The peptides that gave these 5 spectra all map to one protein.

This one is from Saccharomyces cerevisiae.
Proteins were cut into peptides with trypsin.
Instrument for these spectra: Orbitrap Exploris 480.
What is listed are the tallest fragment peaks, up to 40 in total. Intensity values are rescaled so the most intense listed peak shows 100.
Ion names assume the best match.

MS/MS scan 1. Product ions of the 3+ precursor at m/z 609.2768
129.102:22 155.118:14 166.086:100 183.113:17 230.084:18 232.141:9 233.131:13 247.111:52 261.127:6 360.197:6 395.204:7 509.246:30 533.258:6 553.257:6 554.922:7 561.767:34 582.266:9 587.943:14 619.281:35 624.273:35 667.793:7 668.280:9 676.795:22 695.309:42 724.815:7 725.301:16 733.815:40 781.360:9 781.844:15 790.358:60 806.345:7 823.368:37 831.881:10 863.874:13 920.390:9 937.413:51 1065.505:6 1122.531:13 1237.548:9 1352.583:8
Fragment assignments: y2 at 232.141, y3 at 395.204, y4 at 509.246, y5 at 624.273, y6 at 695.309, y7 at 823.368, y8 at 937.413, y9 at 1065.505, y9++ at 533.258, y10 at 1122.531, y10++ at 561.767, y11 at 1237.548, y11++ at 619.281, y12 at 1352.583, y12++ at 676.795, y13++ at 733.815, y14++ at 790.358, y15++ at 863.874, b2 at 247.111, b3 at 360.197, y7-NH3 at 806.345, y8-NH3 at 920.390, y10-NH3++ at 553.257, y12-H2O++ at 667.793, y12-NH3++ at 668.280, y13-H2O++ at 724.815, y13-NH3++ at 725.301, y14-H2O++ at 781.360, y14-NH3++ at 781.844, y15-CH4SO++ at 831.881, b2-CH4SO at 183.113, precursor-CH4SO+++ at 587.943, int(M(ox)L-CO) at 233.131, int(M(ox)L) at 261.127
Leading candidate: VM(ox)LNDN(deam)GKNQADNYGR
Assignment confidence: high, 99%

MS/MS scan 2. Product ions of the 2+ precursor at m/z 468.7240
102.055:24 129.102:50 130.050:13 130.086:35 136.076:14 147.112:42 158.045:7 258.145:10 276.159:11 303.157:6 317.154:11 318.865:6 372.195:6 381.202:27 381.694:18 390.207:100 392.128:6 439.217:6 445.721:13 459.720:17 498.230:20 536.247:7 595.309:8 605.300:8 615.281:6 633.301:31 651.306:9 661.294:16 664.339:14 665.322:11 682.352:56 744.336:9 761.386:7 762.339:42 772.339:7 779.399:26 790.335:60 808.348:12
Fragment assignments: y1 at 147.112, y2 at 276.159, y3 at 439.217, y4 at 595.309, y5 at 682.352, y6 at 779.399, y6++ at 390.207, b1 at 158.045, b4 at 498.230, b5 at 661.294, b6 at 790.335, y1-H2O at 129.102, y1-NH3 at 130.086, y2-H2O at 258.145, y5-H2O at 664.339, y5-NH3 at 665.322, y6-H2O at 761.386, y6-H2O++ at 381.202, y6-NH3++ at 381.694, a1 at 130.050, a5 at 633.301, a6 at 762.339, precursor-H2O++ at 459.720, int(SRYE) at 536.247, imm E at 102.055, imm Y at 136.076
Leading candidate: (fo)-EPSRYEK
Assignment confidence: fairly high, 90%

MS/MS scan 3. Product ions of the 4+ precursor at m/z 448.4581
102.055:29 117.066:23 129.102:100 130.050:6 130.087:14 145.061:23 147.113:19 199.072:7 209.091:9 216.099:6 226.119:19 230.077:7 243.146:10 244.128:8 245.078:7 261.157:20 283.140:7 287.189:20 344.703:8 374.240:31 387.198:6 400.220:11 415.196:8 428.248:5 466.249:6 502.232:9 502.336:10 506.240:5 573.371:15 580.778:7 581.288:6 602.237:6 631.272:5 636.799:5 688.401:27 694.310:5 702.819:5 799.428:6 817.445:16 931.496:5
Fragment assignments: y1 at 147.113, y2 at 261.157, y3 at 374.240, y4 at 502.336, y5 at 573.371, y5++ at 287.189, y6 at 688.401, y6++ at 344.703, y7 at 817.445, y8 at 931.496, y8++ at 466.249, y10++ at 580.778, y12++ at 702.819, b2 at 145.061, b4 at 387.198, b5 at 502.232, b6 at 631.272, y1-H2O at 129.102, y1-NH3 at 130.087, y2-H2O at 243.146, y2-NH3 at 244.128, y7-H2O at 799.428, y7-H2O++ at 400.220, y11-NH3++ at 636.799, y12-NH3++ at 694.310, a2 at 117.066, int(DN) at 230.077, int(N(deam)E) at 245.078, int(GNKN(deam)) at 415.196, imm E at 102.055
Leading candidate: SGNKN(deam)EDNNEDAKLNK
Assignment confidence: fairly high, 90%

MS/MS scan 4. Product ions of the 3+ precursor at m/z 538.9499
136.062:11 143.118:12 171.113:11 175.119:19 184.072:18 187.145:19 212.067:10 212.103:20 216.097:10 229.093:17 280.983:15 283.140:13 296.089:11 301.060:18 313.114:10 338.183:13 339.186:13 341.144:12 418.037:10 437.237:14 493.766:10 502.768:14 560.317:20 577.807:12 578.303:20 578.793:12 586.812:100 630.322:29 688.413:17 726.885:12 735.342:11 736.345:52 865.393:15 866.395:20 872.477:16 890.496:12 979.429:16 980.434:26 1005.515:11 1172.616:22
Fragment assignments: y1 at 175.119, y4 at 560.317, y5 at 688.413, y6 at 890.496, y7++ at 502.768, y9 at 1172.616, y9++ at 586.812, b2 at 229.093, y6-H2O at 872.477, y6-NH3++ at 437.237, y7-H2O++ at 493.766, y9-H2O++ at 577.807, y9-NH3++ at 578.303, b2-NH3 at 212.067, b3-NH3 at 313.114, int(NT) at 216.097, int(PAN) at 283.140
Leading candidate: NNTIPANW(ox)KEQKR
Assignment confidence: fairly high, 90%

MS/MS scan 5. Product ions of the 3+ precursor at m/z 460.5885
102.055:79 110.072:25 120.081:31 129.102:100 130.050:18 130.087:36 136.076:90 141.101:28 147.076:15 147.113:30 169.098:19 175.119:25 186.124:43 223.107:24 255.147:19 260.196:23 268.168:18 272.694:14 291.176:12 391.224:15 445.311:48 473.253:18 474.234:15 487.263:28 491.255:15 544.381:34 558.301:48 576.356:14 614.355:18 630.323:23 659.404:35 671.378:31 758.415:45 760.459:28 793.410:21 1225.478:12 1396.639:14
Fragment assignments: y1 at 147.113, y2 at 260.196, y3 at 445.311, y4 at 544.381, y4++ at 272.694, y5 at 659.404, y6 at 760.459, b4 at 491.255, y1-H2O at 129.102, y1-NH3 at 130.087, y8-NH3++ at 487.263, b4-H2O at 473.253, b4-NH3 at 474.234, imm E at 102.055, imm F at 120.081
Leading candidate: KFNTETDVK(cam)IK
Assignment confidence: fairly high, 90%

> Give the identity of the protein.
Mitochondrial inner membrane m-AAA protease component YTA12 (YTA12, P40341).

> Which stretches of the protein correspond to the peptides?
SGNKNEDNNEDAKLNK (47-62), NNTIPANWKEQKR (86-98), VMLNDNGKNQADNYGR (234-249), KFNTETDVKIK (336-346), EPSRYEK (369-375).

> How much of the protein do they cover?
63 of 825 residues (8%).